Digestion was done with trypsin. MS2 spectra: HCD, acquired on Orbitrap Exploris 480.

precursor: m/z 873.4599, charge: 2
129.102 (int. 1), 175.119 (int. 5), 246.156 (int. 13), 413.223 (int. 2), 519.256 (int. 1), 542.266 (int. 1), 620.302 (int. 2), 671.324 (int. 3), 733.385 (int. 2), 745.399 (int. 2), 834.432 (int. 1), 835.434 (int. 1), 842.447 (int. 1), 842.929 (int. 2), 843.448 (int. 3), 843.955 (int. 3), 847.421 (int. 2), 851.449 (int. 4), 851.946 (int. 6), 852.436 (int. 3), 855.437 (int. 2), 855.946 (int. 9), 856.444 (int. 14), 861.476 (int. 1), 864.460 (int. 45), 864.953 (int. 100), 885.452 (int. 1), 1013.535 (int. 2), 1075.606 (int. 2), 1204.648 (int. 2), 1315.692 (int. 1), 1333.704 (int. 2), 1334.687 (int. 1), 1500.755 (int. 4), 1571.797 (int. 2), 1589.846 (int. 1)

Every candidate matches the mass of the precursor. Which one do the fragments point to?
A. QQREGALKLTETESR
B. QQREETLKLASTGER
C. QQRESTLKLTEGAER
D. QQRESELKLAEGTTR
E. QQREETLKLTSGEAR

Answer: E
Count of matched b and y ions: 7 for A, 14 for B, 8 for C, 7 for D and 16 for E.

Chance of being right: 99%
Assignments: 175.119 (y1), 246.156 (y2), 413.223 (b3), 519.256 (y5), 542.266 (b4), 620.302 (y6), 733.385 (y7), 745.399 (y13(2+)), 861.476 (y8), 864.460 (prec-H2O(2+)), 864.953 (prec-NH3(2+)), 885.452 (b7), 1013.535 (b8), 1075.606 (y10), 1204.648 (y11), 1315.692 (y12-H2O), 1333.704 (y12), 1500.755 (b13), 1571.797 (b14)